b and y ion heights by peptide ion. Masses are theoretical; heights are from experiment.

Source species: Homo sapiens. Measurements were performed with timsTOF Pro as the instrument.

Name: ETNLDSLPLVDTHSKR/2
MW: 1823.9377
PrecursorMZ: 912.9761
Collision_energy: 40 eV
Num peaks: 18
345.14 19 b3
458.22 17 b4
527.30 19 y4
573.25 17 b5
628.35 34 y5
660.28 4 b6
743.38 22 y6
773.37 25 b7
842.45 12 y7
870.42 20 b8
955.53 18 y8
1052.58 100 y9
1082.57 26 b10
1165.67 10 y10
1197.60 22 b11
1252.70 29 y11
1367.73 4 y12
1650.83 6 b15

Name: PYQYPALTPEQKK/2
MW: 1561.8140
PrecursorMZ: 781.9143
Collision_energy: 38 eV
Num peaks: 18
261.12 22 b2
275.21 45 y2
389.18 100 b3
403.27 16 y3
532.31 19 y4
552.25 51 b4
629.36 26 y5
649.30 11 b5
720.34 20 b6
730.41 12 y6
843.49 21 y7
914.53 12 y8
934.47 25 b8
1011.58 18 y9
1160.56 33 b10
1174.65 25 y10
1302.71 17 y11
1465.77 11 y12

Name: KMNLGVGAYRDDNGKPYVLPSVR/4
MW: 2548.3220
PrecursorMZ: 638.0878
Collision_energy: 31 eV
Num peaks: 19
361.22 9 y3
458.27 96 y4
465.77 79 y8²⁺
487.27 20 b4
529.82 72 y9²⁺
544.29 9 b5
558.33 9 y10²⁺
571.36 90 y5
603.31 53 b11²⁺
615.35 32 y11²⁺
643.36 60 b6
660.82 50 b12²⁺
670.42 59 y6
717.84 20 b13²⁺
746.35 31 b14²⁺
771.42 18 b8
810.40 52 b15²⁺
833.49 74 y7
930.54 100 y8

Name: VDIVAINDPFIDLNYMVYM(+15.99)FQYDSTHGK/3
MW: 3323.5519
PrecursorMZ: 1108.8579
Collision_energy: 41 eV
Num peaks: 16
328.19 86 b3
427.26 100 b4
498.29 59 b5
529.27 37 y5
611.38 86 b6
807.36 32 y7
840.45 21 b8
1243.06 42 y20²⁺
1300.58 43 y21²⁺
1357.60 37 y22²⁺
1392.59 46 y11
1414.14 60 y23²⁺
1425.76 41 b13
1449.66 46 y24²⁺
1499.19 31 y25²⁺
1622.70 35 y13

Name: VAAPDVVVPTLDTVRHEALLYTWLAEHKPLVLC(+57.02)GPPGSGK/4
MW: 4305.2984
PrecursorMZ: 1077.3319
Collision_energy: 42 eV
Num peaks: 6
242.15 94 b3
553.30 30 b6
591.32 66 y12²⁺
599.31 100 y7
652.37 35 b7
1105.57 30 y20²⁺

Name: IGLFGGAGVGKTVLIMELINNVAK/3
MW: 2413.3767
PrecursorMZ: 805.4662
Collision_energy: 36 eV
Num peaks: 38
284.20 44 b3
317.22 40 y3
386.24 58 y7²⁺
431.26 36 y4
431.27 30 b4
488.29 42 b5
516.28 49 y9²⁺
529.80 73 b12²⁺
545.30 71 y5
545.31 61 b6
579.34 100 b13²⁺
616.35 32 b7
635.88 76 b14²⁺
658.39 75 y6
673.37 44 b8
692.42 30 b15²⁺
771.47 35 y7
772.44 19 b9
822.46 47 b17²⁺
900.03 18 y17²⁺
900.51 44 y8
935.55 20 y18²⁺
964.06 42 y19²⁺
992.57 44 y20²⁺
992.57 50 b20²⁺
1031.56 34 y9
1049.59 38 b21²⁺
1058.60 11 b12
1066.10 65 y21²⁺
1099.12 26 b22²⁺
1122.64 65 y22²⁺
1144.64 8 y10
1151.15 54 y23²⁺
1157.67 18 b13
1257.72 16 y11
1270.75 11 b14
1356.79 8 y12
1383.84 18 b15

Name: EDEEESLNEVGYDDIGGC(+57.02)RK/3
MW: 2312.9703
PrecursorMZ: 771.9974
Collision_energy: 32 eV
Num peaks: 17
403.20 84 y7²⁺
460.72 42 y8²⁺
503.16 37 b4
570.76 100 y10²⁺
577.29 36 y5
620.29 22 y11²⁺
632.20 51 b5
684.81 50 y12²⁺
690.37 35 y6
741.84 87 y13²⁺
798.38 29 y14²⁺
805.40 22 y7
841.89 45 y15²⁺
906.42 39 y16²⁺
1035.46 9 y18²⁺
1092.97 11 y19²⁺
1140.51 9 y10

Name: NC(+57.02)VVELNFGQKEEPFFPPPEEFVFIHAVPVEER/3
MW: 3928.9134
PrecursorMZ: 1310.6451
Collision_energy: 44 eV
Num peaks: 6
629.33 100 y5
715.34 100 b6
996.51 13 y17²⁺
1049.57 13 y9
1289.63 54 b11
1418.67 13 b12

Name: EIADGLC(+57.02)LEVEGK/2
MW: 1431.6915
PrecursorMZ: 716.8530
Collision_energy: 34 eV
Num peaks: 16
243.13 54 b2
314.17 9 b3
333.18 86 y3
429.20 66 b4
432.25 100 y4
486.22 49 b5
561.29 55 y5
674.37 26 y6
759.33 39 b7
834.40 41 y7
872.42 18 b8
947.49 19 y8
1001.46 32 b9
1004.51 78 y9
1119.54 30 y10
1190.57 46 y11

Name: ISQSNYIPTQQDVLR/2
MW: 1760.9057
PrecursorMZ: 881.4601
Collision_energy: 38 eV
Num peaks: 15
288.20 28 y2
387.27 15 y3
502.30 25 y4
530.26 36 b5
630.36 40 y5
693.32 38 b6
758.42 29 y6
806.40 40 b7
859.46 14 y7
956.52 100 y8
1069.60 57 y9
1232.66 7 y10
1346.71 17 y11
1433.74 21 y12
1474.72 14 b13

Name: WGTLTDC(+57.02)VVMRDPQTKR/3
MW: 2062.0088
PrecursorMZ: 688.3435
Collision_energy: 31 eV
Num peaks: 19
244.11 17 b2
345.16 32 b3
404.26 16 y3
450.75 16 y7²⁺
458.24 17 b4
516.27 14 y8²⁺
559.29 16 b5
565.81 19 y9²⁺
615.34 5 y10²⁺
629.37 100 y5
674.31 15 b6
695.36 14 y11²⁺
744.40 14 y6
752.87 39 y12²⁺
803.40 35 y13²⁺
859.94 9 y14²⁺
910.46 21 y15²⁺
938.97 48 y16²⁺
944.96 13 b16²⁺

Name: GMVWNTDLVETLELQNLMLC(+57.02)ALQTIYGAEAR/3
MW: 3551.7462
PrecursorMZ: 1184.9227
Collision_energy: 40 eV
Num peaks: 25
246.16 100 y2
375.20 48 y3
446.24 40 y4
474.22 50 b4
503.26 73 y5
504.76 52 y9²⁺
588.26 10 b5
666.32 66 y6
676.84 63 y12²⁺
779.40 23 y7
798.90 52 y14²⁺
804.33 13 b7
880.45 39 y8
917.42 52 b8
1008.51 29 y9
1016.49 22 b9
1192.63 22 y11
1204.62 26 y21²⁺
1246.58 21 b11
1352.66 22 y12
1359.66 29 b12
1465.75 11 y13
1488.70 10 b13
1596.79 23 y14
1601.79 29 b14